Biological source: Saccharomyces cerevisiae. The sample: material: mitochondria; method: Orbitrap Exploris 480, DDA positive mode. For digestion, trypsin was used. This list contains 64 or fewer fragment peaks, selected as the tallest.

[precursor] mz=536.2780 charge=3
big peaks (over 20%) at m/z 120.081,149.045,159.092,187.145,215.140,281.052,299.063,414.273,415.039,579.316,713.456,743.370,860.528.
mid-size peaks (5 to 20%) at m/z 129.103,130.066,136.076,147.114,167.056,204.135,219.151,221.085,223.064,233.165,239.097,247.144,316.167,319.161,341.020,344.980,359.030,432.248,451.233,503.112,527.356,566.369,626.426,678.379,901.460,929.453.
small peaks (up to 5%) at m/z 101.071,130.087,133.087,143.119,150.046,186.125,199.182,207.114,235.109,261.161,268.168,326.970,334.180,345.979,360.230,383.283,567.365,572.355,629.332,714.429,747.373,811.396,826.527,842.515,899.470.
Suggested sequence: ILRPC(mmts)NWVFLDGK
ID confidence: confident
Theoretical neutral mass: 1605.8160 Da
Source protein: C-22 sterol desaturase ERG5 (ERG5, P54781)
Annotation: Imm-F 120.081 | y5 579.316 | Imm-W 159.092 | b6 743.370 | y3 319.161 | y2 204.135 | b7 929.453 | y1-H2O 129.103 | a7 901.460 | y4 432.248 | y6 678.379 | y1 147.114 | a2 199.182 | y12²⁺ 747.373 | b3 383.283 | b5 629.332 | y1-NH3 130.087 | y2-H2O 186.125 | internal-VFL 360.230